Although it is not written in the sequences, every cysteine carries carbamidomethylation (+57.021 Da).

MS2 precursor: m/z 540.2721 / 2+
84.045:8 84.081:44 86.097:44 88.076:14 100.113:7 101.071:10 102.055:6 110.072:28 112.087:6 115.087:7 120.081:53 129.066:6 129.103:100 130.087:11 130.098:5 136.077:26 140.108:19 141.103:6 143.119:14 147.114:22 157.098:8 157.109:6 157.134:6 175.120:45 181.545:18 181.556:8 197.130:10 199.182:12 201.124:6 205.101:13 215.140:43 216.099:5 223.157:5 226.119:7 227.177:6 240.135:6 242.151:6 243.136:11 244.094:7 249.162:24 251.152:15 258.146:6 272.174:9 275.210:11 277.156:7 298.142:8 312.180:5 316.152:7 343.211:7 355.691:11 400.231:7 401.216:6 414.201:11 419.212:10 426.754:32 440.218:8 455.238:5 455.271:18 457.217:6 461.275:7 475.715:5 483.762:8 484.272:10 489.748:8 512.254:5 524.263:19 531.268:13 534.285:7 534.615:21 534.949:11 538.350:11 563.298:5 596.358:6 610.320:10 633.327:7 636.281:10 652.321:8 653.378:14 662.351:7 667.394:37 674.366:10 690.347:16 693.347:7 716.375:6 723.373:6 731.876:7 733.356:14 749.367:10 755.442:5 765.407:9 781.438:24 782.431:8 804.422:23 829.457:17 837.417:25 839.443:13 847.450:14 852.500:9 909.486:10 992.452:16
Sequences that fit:
#1 EIFGGN[Deamidated]ADKK	moderate, 80%
Annotation:
y1-H2O: 129.103
immonium F: 120.081
immonium L/I: 86.097
immonium K-NH3: 84.081
a2: 215.140
y8: 837.417
y1: 147.114
y7: 690.347
precursor-H2O++: 531.268
b2: 243.136
y2: 275.210
y1-NH3: 130.087
y8++: 419.212
immonium E-H2O: 84.045
int(GN[Deamidated]A): 244.094
y4: 461.275
y6: 633.327
a1: 102.055

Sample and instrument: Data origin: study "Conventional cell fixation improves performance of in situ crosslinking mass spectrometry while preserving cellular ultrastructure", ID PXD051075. The study covers Escherichia coli and Homo sapiens. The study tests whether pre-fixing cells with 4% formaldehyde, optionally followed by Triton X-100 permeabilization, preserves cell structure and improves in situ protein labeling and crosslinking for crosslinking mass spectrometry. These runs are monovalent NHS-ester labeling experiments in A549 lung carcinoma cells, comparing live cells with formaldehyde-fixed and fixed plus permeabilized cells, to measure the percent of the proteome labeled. Recorded for this sample: strain: A549; material: cells; treatment: 4% formaldehyde fixation; dose: 1 mM labeling reagent; time: 30 min labeling; medium: Ham's F-12K with 10% FBS. The digesting enzyme was trypsin. Mass spectrometer: Orbitrap Eclipse. Fragmentation method: HCD.